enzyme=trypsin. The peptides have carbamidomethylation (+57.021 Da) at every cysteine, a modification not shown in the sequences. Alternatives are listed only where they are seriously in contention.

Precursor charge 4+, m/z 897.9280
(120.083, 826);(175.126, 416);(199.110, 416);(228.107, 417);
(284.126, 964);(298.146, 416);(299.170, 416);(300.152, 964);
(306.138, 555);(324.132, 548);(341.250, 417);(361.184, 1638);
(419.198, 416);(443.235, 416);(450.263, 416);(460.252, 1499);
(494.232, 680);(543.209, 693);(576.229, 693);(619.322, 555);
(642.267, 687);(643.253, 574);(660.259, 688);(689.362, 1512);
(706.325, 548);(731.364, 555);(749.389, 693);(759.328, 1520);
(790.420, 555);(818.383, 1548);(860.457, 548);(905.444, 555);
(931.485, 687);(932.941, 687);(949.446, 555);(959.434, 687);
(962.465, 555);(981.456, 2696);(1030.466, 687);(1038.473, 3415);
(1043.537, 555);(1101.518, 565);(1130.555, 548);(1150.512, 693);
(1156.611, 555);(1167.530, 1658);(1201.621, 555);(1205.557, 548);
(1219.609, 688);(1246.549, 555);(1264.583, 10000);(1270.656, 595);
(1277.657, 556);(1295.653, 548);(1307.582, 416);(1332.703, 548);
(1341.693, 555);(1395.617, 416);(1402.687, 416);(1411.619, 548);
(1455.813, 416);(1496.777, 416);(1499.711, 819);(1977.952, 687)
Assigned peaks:
361.184: y3 +GER
460.252: y4 +V
689.362: y6 +TQ
818.383: y7 +E
981.456: y8 +Y
1038.473: y9 +G
1167.530: y10 +E
1264.583: y11 +P
1411.619: y12 +F
706.325: y12^2+
759.328: b8
959.434: b10 +EA
1030.466: b11 +A
1101.518: b12 +A
932.941: b20^2+
1977.952: b21 +I
443.235: y4-NH3
1150.512: y10-NH3
1246.549: y11-H2O
642.267: b7-H2O
1295.653: b27-H2O^2+
731.364: a8
284.126: int. PEG
300.152: int. VEA
324.132: int. HDA
576.229: int. PEGYE
120.083: immonium F
Best hit: VTAGDSEVEAAAQAAGIHDAILSFPEGYETQVGER, 0.90
Mods: none | Chemical formula: C154H238N42O57 | Error: -5.2 ppm | Explained intensity: 65% | Bonds covered: 15 of 34 | Measured neutral mass: 3587.683 Da | Order not shown by the fragments: V1-V8, E9-A10, Q13-A20, L22-S23, T30-Q31, G33-R35